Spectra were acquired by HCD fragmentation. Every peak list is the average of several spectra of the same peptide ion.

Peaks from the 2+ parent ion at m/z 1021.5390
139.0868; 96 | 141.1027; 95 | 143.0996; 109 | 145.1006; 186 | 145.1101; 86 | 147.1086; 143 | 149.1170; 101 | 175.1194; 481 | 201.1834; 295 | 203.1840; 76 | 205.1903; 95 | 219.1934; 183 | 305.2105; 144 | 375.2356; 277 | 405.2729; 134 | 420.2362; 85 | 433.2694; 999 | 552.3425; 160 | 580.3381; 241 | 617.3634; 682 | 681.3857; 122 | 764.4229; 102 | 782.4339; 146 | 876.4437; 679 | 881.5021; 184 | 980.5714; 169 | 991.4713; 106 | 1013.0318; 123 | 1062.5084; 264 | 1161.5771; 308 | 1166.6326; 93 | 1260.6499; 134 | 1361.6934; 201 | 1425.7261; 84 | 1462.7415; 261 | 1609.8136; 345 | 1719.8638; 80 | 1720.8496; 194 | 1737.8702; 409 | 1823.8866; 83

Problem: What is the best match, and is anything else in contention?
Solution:
1. [iTRAQ8plex]-QFTTVVADSGDIESIR (0.99)

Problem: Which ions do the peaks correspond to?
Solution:
y1 175.1194
y3 375.2356
y5 617.3634
y8 876.4437
y9 991.4713
y10 1062.5084
y11 1161.5771
y12 1260.6499
y13 1361.6934
y14 1462.7415
y15 1609.8136
b1 433.2694
b2 580.3381
b3 681.3857
b4 782.4339
b5 881.5021
b6 980.5714
b8 1166.6326
b11 1425.7261
b4-18 764.4229
b14-17 1737.8702
a1 405.2729
a2 552.3425
parent-17^2 1013.0318
cleaved tag 305.2105

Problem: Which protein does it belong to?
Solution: Transaldolase A (talA, P0A867), residues 9 to 24.

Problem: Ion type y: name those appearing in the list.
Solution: y1, y3, y5, y8, y9, y10, y11, y12, y13, y14 and y15.